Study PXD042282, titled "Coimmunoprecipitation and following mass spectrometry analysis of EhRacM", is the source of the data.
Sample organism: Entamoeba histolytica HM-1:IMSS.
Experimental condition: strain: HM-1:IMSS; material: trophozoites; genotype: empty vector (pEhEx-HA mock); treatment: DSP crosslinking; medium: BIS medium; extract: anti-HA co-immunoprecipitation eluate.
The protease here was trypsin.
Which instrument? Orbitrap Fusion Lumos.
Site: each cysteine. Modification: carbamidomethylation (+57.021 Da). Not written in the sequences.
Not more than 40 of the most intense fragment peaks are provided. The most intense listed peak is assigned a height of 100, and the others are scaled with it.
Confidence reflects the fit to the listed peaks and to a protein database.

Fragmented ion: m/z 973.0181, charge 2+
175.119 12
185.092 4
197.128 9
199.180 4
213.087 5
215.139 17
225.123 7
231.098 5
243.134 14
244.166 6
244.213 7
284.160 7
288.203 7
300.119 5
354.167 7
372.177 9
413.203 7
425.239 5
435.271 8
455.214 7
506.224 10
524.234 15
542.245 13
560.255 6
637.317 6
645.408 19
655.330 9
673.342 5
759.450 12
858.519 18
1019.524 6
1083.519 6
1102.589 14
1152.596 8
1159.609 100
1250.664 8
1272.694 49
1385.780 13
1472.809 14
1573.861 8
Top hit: EIETSLLGEDVNPIFIR
Conf.: very high, 99%
Other contenders: none
Precursor error: +0.6 ppm
Explained intensity: 77%
Bond coverage: 13 of 16
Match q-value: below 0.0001
Annotated peaks:
175.119 12 y1
185.092 4 n/a
197.128 9 n/a
199.180 4 n/a
213.087 5 ET-H2O internal
215.139 17 a2
225.123 7 b2-H2O
231.098 5 ET internal
243.134 14 b2
244.166 6 n/a
244.213 7 n/a
284.160 7 n/a
288.203 7 y2
300.119 5 n/a
354.167 7 b3-H2O
372.177 9 b3
413.203 7 n/a
425.239 5 n/a
435.271 8 y3
455.214 7 b4-H2O
506.224 10 n/a
524.234 15 n/a
542.245 13 b5-H2O
560.255 6 b5
637.317 6 n/a
645.408 19 y5
655.330 9 b6-H2O
673.342 5 b6
759.450 12 y6
858.519 18 y7
1019.524 6 n/a
1083.519 6 n/a
1102.589 14 y9
1152.596 8 n/a
1159.609 100 y10
1250.664 8 n/a
1272.694 49 y11
1385.780 13 y12
1472.809 14 y13
1573.861 8 y14